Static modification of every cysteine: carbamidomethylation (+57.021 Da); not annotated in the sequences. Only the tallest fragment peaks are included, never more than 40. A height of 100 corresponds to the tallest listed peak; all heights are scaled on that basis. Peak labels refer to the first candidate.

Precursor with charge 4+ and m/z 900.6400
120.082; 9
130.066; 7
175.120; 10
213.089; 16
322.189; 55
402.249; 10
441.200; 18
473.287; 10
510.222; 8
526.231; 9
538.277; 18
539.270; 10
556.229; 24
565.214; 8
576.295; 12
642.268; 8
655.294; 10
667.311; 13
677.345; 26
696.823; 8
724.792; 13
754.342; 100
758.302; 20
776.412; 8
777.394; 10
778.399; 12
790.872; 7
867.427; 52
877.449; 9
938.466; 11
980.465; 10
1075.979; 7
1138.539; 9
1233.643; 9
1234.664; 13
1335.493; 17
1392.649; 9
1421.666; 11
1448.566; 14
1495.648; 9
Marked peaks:
175.12	y(1) +R
322.19	y(2) +F
667.31	y(5) +ETD
754.34	y(6) +S
867.43	y(7) +I
938.47	y(8) +A
1392.65	y(12)
696.82	y(12)++
213.09	internal-PD
441.20	internal-PDID
526.23	internal-PENNA
556.23	internal-PDIDD
655.29	internal-PDIDDV
120.08	Imm-F
Candidate peptides: {"(+43.01)-ICKDDFDNDNIPDIDDVCPENNAISETDFR": "60%"}
Neutral mass: 3598.531 Da

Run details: Species sampled: Homo sapiens. The fragmentation method was HCD.